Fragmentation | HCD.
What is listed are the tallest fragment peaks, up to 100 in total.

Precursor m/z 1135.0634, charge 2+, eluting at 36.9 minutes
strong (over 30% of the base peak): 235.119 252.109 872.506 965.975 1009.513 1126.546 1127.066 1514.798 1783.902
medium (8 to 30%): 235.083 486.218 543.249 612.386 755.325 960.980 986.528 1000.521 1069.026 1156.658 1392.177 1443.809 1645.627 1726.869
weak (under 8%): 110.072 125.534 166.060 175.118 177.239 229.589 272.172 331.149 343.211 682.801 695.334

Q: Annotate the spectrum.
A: 175.12 = y1; 272.17 = y2; 343.21 = y3; 612.39 = y6; 872.51 = y8; 986.53 = y9; 1156.66 = y11; 1514.80 = y15; 1726.87 = y17; 1783.90 = y18; 960.98 = y19++; 1009.51 = y20++; 252.11 = b2; 486.22 = b4; 543.25 = b5; 755.33 = b7; 1000.52 = y20-H2O++; 1069.03 = y21-H2O++; 235.08 = b2-NH3; 331.15 = b3-H2O; 1126.55 = p-NH3++; 235.12 = HP internal; 110.07 = immonium H

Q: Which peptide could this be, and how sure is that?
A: NHPHGPDASAEGLNPYGLVAPR
P(correct): 99%
Next best: none in contention

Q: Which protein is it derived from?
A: Fermitin family homolog 3 (FERMT3, Q86UX7), residues 489 to 510.

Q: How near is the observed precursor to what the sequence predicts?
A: Calculated m/z: 1135.0591; error: +3.8 ppm.

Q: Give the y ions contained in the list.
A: y1, y2, y3, y6, y8, y9, y11, y15, y17, y18, y19 and y20.

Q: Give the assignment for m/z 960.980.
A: At m/z 960.980 the ion is y19++, which denotes the last 19 residues (HGPDASAEGLNPYGLVAPR), charge 2+.